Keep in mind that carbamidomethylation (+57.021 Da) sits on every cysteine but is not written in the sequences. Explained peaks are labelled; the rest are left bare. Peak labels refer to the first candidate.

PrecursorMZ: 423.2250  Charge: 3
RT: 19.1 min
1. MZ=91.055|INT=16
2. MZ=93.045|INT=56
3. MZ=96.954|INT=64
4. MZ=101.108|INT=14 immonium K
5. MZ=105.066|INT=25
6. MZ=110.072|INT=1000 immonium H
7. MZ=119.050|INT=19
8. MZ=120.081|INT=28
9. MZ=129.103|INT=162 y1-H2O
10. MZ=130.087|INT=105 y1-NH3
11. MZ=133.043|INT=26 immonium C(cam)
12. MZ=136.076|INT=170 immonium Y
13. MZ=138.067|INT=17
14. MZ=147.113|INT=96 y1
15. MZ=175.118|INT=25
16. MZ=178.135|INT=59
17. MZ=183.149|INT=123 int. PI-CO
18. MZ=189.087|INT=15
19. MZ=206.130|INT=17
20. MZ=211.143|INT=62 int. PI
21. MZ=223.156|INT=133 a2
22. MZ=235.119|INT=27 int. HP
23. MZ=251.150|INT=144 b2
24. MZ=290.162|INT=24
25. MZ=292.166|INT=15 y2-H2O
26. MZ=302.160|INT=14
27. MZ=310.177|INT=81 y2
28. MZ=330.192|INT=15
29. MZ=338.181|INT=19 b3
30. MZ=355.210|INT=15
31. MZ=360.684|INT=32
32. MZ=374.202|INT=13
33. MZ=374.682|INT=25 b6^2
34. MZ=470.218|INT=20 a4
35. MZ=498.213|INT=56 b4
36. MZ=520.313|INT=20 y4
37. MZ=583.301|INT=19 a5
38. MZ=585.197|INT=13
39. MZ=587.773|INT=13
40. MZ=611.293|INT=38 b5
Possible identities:
1. HLSCLHPIYK (prob. 0.99)
PTMs: only the fixed ones; Calculated monoisotopic mass: 1266.6543 Da; Share of listed intensity explained: 83%; Cleavages seen: 7 of 9; Neutral mass: 1266.653 Da; Residues the ladder does not order: H1-L2, P7-I8

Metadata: Digestion: trypsin. Fragment ions were generated by HCD.